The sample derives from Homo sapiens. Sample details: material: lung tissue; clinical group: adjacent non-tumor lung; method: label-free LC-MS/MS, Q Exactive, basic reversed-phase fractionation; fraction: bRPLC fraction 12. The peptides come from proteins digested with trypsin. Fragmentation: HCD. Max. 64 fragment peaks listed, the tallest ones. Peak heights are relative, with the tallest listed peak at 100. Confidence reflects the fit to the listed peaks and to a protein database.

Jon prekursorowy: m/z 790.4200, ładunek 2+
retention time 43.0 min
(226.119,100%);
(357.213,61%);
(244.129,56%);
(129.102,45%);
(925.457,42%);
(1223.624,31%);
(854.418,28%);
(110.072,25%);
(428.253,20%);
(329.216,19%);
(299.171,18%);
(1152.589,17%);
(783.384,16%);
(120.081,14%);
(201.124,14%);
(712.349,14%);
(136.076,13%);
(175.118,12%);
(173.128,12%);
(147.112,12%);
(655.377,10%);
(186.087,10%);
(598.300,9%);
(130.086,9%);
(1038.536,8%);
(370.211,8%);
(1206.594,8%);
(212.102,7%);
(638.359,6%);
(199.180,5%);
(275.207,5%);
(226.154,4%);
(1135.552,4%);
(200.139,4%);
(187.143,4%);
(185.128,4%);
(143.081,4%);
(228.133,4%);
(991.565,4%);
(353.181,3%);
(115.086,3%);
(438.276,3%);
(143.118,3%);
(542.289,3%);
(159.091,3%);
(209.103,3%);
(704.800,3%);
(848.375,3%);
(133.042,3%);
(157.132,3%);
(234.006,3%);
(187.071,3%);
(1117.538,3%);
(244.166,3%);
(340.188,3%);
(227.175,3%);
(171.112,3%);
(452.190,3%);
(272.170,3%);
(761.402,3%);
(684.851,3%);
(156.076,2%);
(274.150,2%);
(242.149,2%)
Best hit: (carb)-SLIANLAAANC(cam)YKK - 0.99
Calculated mass: 1578.8188 Da
Precursor mass error: +4.2 ppm
Intensity explained: 80%
Protein's organism: Homo sapiens
Observed mass: 1578.825 Da
Stretches of unproven order: S1-L2
Peak annotations:
115.086 → int(AA-CO)
129.102 → y1-H2O
130.086 → y1-NH3
133.042 → imm(C(cam))
136.076 → imm(Y)
143.081 → int(AA)
147.112 → y1
157.132 → int(IA-CO)
185.128 → int(IA)
186.087 → int(AN)
199.180 → int(LI-CO)
200.139 → int(NL-CO)
226.119 → b2-H2O
227.175 → int(LI)
228.133 → int(NL)
244.129 → b2
275.207 → y2
299.171 → int(IAN)
329.216 → a3
357.213 → b3
370.211 → int(ANLA)
428.253 → b4
438.276 → y3
542.289 → b5
598.300 → y4
638.359 → b6-NH3
655.377 → b6
712.349 → y5
783.384 → y6
854.418 → y7
925.457 → y8
1038.536 → y9
1135.552 → y10-NH3
1152.589 → y10
1206.594 → y11-NH3
1223.624 → y11